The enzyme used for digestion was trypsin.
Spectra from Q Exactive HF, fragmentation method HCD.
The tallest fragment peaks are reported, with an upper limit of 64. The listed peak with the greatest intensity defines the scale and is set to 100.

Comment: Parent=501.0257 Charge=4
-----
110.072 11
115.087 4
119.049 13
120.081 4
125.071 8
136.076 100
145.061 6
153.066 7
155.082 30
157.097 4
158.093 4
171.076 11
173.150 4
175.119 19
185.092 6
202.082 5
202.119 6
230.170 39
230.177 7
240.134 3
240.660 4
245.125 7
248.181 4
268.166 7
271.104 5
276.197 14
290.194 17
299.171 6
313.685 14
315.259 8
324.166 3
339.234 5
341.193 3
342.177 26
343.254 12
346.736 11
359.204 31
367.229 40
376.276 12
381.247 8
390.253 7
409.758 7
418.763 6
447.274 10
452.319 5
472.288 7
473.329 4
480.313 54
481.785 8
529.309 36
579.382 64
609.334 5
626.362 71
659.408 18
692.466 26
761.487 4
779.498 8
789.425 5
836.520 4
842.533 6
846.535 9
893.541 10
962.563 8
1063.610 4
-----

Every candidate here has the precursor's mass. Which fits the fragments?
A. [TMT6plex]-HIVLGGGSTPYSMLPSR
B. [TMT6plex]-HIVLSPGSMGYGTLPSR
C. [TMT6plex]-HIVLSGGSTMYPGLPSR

Select C ([TMT6plex]-HIVLSGGSTMYPGLPSR). For the b and y ions, the match counts are 10 for A, 12 for B and 20 for C.

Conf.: high, 99%
Annotation: 175.119 (y1), 359.204 (y3), 472.288 (y4), 529.309 (y5), 626.362 (y6), 313.685 (y6²⁺), 789.425 (y7), 367.229 (b1), 480.313 (b2), 240.660 (b2²⁺), 579.382 (b3), 290.194 (b3²⁺), 692.466 (b4), 346.736 (b4²⁺), 779.498 (b5), 390.253 (b5²⁺), 836.520 (b6), 418.763 (b6²⁺), 893.541 (b7), 447.274 (b7²⁺), 158.093 (y1-NH3), 245.125 (y2-NH3), 341.193 (y3-H2O), 342.177 (y3-NH3), 609.334 (y6-NH3), 761.487 (b5-H2O), 381.247 (b5-H2O²⁺), 409.758 (b6-H2O²⁺), 962.563 (b8-H2O), 481.785 (b8-H2O²⁺), 1063.610 (b9-H2O), 339.234 (a1), 452.319 (a2), 145.061 (internal-SG), 155.082 (internal-PG), 157.097 (internal-PS-CO), 185.092 (internal-PS), 202.082 (internal-SGG), 268.166 (internal-PGL), 110.072 (imm H), 136.076 (imm Y), 230.170 (cleaved tag)